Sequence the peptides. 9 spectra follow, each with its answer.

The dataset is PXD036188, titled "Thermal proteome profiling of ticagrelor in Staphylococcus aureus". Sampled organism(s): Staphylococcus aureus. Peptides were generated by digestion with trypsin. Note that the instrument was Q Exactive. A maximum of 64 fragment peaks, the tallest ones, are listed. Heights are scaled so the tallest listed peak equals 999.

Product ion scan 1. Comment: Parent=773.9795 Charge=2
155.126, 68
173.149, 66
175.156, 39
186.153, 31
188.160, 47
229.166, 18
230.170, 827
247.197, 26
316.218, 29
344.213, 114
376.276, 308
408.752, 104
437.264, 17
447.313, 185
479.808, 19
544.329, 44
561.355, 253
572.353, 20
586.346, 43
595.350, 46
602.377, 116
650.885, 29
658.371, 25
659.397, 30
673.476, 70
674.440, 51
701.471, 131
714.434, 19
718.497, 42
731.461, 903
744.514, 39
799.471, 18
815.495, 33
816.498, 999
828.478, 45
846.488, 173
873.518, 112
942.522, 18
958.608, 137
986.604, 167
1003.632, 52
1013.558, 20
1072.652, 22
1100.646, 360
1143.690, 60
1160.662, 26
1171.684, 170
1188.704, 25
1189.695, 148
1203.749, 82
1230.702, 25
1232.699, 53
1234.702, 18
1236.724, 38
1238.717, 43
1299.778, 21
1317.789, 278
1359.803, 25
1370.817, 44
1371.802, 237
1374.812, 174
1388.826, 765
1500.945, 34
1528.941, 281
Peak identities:
376.276	y1 +K[+229.1629]
447.313	y2 +A
561.355	y3 +N
674.440	y4 +I
731.461	y5 +G
846.488	y6 +D
1203.749	y7 +K[+229.1629]
602.377	y7^2+
344.213	b1 +[+229.1629]-N
701.471	b2 +K[+229.1629]
816.498	b3 +D
873.518	b4 +G
437.264	b4^2+
986.604	b5 +I
1100.646	b6 +N
1171.684	b7 +A
586.346	b7^2+
544.329	y3-NH3
714.434	y5-NH3
828.478	y6-H2O
799.471	b3-NH3
316.218	a1
673.476	a2
958.608	a5
1072.652	a6
1143.690	a7
230.170	whole tag
Peptide: [+229.1629]-NK[+229.1629]DGINAK[+229.1629]
Est. probability: 0.99
Elemental formula: C59[13C]12H122N15[15N]3O19
From protein: Large ribosomal subunit protein uL2 (rplB, P60431)
Precursor neutral mass: 1545.944 Da

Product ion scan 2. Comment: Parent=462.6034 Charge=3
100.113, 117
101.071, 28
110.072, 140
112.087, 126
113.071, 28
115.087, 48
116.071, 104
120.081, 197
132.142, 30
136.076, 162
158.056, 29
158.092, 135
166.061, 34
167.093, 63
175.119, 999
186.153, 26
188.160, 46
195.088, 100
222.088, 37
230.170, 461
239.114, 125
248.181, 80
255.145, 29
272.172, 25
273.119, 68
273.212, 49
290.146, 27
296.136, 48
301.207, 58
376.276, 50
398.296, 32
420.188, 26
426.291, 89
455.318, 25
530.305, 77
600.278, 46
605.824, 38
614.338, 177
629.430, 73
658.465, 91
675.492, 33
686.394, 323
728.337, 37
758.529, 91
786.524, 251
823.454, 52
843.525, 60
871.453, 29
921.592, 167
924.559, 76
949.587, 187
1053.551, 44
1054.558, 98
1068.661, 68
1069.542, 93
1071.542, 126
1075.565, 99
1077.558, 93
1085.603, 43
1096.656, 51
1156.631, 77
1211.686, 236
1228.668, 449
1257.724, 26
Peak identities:
175.119	y1 +R
290.146	y2 +D
600.278	y4 +YF
728.337	y5 +Q
1085.603	y6 +K[+229.1629]
301.207	b1 +[+229.1629]-A
658.465	b2 +K[+229.1629]
786.524	b3 +Q
949.587	b4 +Y
1096.656	b5 +F
1211.686	b6 +D
158.092	y1-NH3
273.119	y2-NH3
420.188	y3-NH3
273.212	a1
758.529	a3
921.592	a4
1068.661	a5
101.071	Imm-Q
112.087	Imm-R-NH3
120.081	Imm-F
136.076	Imm-Y
230.170	whole tag
Peptide: [+229.1629]-AK[+229.1629]QYFDR
Est. probability: 0.99
Elemental formula: C58[13C]8H102N14[15N]2O16
Precursor neutral mass: 1384.788 Da

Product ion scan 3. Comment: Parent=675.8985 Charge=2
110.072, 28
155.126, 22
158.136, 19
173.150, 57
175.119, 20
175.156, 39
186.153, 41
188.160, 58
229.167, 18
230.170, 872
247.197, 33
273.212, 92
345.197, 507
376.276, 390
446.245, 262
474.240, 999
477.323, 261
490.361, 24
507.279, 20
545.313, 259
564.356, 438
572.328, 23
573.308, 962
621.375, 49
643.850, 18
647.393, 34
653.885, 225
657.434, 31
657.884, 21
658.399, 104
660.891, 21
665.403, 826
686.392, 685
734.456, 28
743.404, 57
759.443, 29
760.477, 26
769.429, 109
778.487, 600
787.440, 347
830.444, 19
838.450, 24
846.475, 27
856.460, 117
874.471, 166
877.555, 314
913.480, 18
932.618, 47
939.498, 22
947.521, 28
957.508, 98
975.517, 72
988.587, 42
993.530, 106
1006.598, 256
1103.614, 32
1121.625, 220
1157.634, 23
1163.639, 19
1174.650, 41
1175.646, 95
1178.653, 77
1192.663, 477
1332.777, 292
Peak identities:
376.276	y1 +K[+229.1629]
477.323	y2 +T
564.356	y3 +S
665.403	y4 +T
778.487	y5 +I
877.555	y6 +V
1006.598	y7 +E
345.197	b1 +[+229.1629]-D
474.240	b2 +E
573.308	b3 +V
686.392	b4 +I
787.440	b5 +T
874.471	b6 +S
975.517	b7 +T
647.393	y4-H2O
760.477	y5-H2O
988.587	y7-H2O
769.429	b5-H2O
856.460	b6-H2O
957.508	b7-H2O
446.245	a2
545.313	a3
658.399	a4
759.443	a5
846.475	a6
947.521	a7
230.170	whole tag
Peptide: [+229.1629]-DEVITSTK[+229.1629]
Est. probability: 0.99
Elemental formula: C53[13C]8H105N11[15N]2O20
From protein: Exodeoxyribonuclease 7 large subunit (xseA, P67449)
Precursor neutral mass: 1349.782 Da

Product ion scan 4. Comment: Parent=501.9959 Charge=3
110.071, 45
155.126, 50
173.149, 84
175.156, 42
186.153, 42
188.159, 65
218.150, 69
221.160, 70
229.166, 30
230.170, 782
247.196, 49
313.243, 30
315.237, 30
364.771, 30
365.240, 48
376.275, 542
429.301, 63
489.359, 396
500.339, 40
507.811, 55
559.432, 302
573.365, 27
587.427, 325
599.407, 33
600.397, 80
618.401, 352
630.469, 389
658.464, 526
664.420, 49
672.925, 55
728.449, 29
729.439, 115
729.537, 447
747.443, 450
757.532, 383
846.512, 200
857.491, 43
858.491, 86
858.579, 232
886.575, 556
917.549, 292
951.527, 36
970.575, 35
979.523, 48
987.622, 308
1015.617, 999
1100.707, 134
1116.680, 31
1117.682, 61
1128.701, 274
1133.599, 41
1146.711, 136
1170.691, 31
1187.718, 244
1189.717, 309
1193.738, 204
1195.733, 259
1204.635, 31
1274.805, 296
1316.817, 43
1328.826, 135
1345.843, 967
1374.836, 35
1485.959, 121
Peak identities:
376.275	y1 +K[+229.1629]
489.359	y2 +I
618.401	y3 +E
747.443	y4 +E
846.512	y5 +V
917.549	y6 +A
587.427	b1 +[+229.1629]-K[+229.1629]
658.464	b2 +A
757.532	b3 +V
886.575	b4 +E
1015.617	b5 +E
1128.701	b6 +I
729.439	y4-H2O
559.432	a1
630.469	a2
729.537	a3
858.579	a4
987.622	a5
1100.707	a6
230.170	whole tag
Peptide: [+229.1629]-K[+229.1629]AVEEIK[+229.1629]
Est. probability: 0.99
Elemental formula: C60[13C]12H125N12[15N]3O18
From protein: Large ribosomal subunit protein uL1 (rplA, P66091)
Precursor neutral mass: 1502.966 Da

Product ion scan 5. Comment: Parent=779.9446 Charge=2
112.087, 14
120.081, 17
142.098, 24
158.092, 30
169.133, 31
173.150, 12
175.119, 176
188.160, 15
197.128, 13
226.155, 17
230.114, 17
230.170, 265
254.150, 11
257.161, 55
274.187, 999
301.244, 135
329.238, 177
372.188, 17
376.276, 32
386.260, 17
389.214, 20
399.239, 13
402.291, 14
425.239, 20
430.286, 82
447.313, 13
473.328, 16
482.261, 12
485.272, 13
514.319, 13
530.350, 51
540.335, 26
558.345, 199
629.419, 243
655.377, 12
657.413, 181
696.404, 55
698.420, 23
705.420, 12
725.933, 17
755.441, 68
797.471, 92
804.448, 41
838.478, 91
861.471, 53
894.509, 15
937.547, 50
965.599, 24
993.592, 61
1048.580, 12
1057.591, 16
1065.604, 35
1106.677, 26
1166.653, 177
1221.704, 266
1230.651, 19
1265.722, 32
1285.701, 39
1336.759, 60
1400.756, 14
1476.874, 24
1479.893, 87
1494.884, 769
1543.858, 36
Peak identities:
175.119	y1 +R
274.187	y2 +V
389.214	y3 +D
698.420	y6 +PVI
755.441	y7 +G
1230.651	y11
329.238	b1 +[+229.1629]-V
430.286	b2 +T
558.345	b3 +Q
657.413	b4 +V
804.448	b5 +M[+15.9949]
861.471	b6 +G
1057.591	b8 +PV
1285.701	b10 +ID
158.092	y1-NH3
257.161	y2-NH3
372.188	y3-NH3
485.272	y4-NH3
838.478	y8-CH4SO
937.547	y9-CH4SO
1065.604	y10-CH4SO
1166.653	y11-CH4SO
540.335	b3-H2O
797.471	b6-CH4SO
993.592	b8-CH4SO
1106.677	b9-CH4SO
1221.704	b10-CH4SO
301.244	a1
402.291	a2
530.350	a3
629.419	a4
169.133	PV-CO internal
197.128	PV internal
230.114	TQ internal
254.150	GPV internal
425.239	PVID internal
112.087	Imm-R-NH3
230.170	whole tag
Peptide: [+229.1629]-VTQVM[+15.9949]GPVIDVR
Est. probability: 0.99
Elemental formula: C65[13C]4H120N17[15N]O20S
From protein: ATP synthase subunit beta (atpD, P63679)
Precursor neutral mass: 1557.875 Da

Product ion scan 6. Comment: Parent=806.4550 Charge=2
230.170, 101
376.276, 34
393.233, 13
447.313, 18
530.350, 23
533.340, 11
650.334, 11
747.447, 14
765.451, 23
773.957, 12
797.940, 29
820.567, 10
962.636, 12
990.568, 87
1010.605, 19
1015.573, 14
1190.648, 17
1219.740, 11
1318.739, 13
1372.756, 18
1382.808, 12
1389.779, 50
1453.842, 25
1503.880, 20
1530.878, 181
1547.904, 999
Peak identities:
376.276	y1 +K[+229.1629]
447.313	y2 +A
533.340	b2 +[+229.1629]-FR
530.350	y3-CH4SO
1015.573	y8-CH4SO
797.940	precursor-NH3^2+
230.170	whole tag
Peptide: [+229.1629]-FRGNNTVM[+15.9949]AK[+229.1629]
Est. probability: 0.90
Elemental formula: C64[13C]8H120N18[15N]2O19S
From protein: DNA-directed RNA polymerase subunit beta (rpoB, Q932F8)
Precursor neutral mass: 1610.895 Da

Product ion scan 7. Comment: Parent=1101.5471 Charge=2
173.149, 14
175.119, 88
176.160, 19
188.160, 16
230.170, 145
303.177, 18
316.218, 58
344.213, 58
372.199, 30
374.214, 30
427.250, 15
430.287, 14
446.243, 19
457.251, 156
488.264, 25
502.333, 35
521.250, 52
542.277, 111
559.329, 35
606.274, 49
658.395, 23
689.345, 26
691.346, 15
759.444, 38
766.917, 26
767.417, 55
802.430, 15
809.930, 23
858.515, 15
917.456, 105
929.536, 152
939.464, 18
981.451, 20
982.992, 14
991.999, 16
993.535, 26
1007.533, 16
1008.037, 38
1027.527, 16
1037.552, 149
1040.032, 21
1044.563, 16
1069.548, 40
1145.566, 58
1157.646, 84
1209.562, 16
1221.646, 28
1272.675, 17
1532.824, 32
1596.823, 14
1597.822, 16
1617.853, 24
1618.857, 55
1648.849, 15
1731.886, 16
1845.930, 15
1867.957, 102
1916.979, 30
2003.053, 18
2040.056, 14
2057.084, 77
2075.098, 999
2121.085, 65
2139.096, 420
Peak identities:
175.119	y1 +R
303.177	y2 +Q
374.214	y3 +A
521.250	y4 +M[+15.9949]
993.535	y6 +K[+229.1629]D
1221.646	y8 +ID
1596.823	y11 +FLD
344.213	b1 +[+229.1629]-N
606.274	b3 +M[+15.9949]D
981.451	b6 +FLD
1209.562	b8 +ID
457.251	y4-CH4SO
929.536	y6-CH4SO
1044.563	y7-CH4SO
1157.646	y8-CH4SO
1272.675	y9-CH4SO
1532.824	y11-CH4SO
427.250	b2-CH4SO
542.277	b3-CH4SO
689.345	b4-CH4SO
802.430	b5-CH4SO
917.456	b6-CH4SO
1145.566	b8-CH4SO
1617.853	b10-CH4SO
316.218	a1
1069.548	precursor-CH4SO^2+
230.170	whole tag
1597.822	y11 isotope
Peptide: [+229.1629]-NM[+15.9949]DFLDIDK[+229.1629]DM[+15.9949]AQR
Est. probability: 0.90
Elemental formula: C87[13C]8H154N22[15N]2O31S2
Precursor neutral mass: 2201.080 Da

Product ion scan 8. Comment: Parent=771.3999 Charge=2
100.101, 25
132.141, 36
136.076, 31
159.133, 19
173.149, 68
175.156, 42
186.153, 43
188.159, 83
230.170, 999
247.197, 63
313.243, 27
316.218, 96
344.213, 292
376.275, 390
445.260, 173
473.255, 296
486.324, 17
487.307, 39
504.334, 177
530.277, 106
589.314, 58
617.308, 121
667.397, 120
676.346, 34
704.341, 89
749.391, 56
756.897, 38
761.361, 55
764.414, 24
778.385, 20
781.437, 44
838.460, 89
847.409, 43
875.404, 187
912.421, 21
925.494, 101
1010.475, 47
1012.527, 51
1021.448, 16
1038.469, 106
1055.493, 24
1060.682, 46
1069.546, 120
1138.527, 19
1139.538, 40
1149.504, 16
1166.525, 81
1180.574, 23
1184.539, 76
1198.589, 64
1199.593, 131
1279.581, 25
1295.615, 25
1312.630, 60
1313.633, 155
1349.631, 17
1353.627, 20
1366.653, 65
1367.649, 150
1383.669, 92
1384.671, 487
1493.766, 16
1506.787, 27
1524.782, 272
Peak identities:
376.275	y1 +K[+229.1629]
504.334	y2 +Q
667.397	y3 +Y
781.437	y4 +N
838.460	y5 +G
925.494	y6 +S
1012.527	y7 +S
1069.546	y8 +G
1198.589	y9 +E
344.213	b1 +[+229.1629]-N
473.255	b2 +E
530.277	b3 +G
617.308	b4 +S
704.341	b5 +S
761.361	b6 +G
875.404	b7 +N
1038.469	b8 +Y
1166.525	b9 +Q
486.324	y2-H2O
487.307	y2-NH3
764.414	y4-NH3
1180.574	y9-H2O
1021.448	b8-NH3
1149.504	b9-NH3
316.218	a1
445.260	a2
589.314	a4
676.346	a5
847.409	a7
1010.475	a8
1138.527	a9
136.076	Imm-Y
230.170	whole tag
Peptide: [+229.1629]-NEGSSGNYQK[+229.1629]
Est. probability: 0.99
Elemental formula: C59[13C]8H106N16[15N]2O23
Precursor neutral mass: 1540.785 Da

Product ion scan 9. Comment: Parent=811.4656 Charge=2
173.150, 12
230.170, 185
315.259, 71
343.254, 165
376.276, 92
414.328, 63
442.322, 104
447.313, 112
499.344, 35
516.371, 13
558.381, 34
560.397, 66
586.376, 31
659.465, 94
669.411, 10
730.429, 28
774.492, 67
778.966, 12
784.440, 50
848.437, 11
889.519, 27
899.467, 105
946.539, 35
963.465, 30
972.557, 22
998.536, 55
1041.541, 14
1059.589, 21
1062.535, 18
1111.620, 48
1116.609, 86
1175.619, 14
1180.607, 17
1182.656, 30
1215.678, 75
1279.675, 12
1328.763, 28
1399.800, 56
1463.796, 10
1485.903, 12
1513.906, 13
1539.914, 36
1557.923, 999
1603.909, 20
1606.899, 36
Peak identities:
376.276	y1 +K[+229.1629]
447.313	y2 +A
560.397	y3 +I
659.465	y4 +V
774.492	y5 +D
889.519	y6 +D
1180.607	y9 +GSM[+15.9949]
1279.675	y10 +V
343.254	b1 +[+229.1629]-L
442.322	b2 +V
499.344	b3 +G
586.376	b4 +S
848.437	b6 +M[+15.9949]D
963.465	b7 +D
1062.535	b8 +V
1175.619	b9 +I
972.557	y7-CH4SO
1059.589	y8-CH4SO
1116.609	y9-CH4SO
1215.678	y10-CH4SO
669.411	b5-CH4SO
784.440	b6-CH4SO
899.467	b7-CH4SO
998.536	b8-CH4SO
1111.620	b9-CH4SO
1182.656	b10-CH4SO
315.259	a1
414.328	a2
558.381	a4
230.170	whole tag
Peptide: [+229.1629]-LVGSM[+15.9949]DDVIAK[+229.1629]
Est. probability: 0.99
Elemental formula: C65[13C]8H126N14[15N]2O22S
From protein: ATP synthase subunit beta (atpD, P63679)
Precursor neutral mass: 1620.917 Da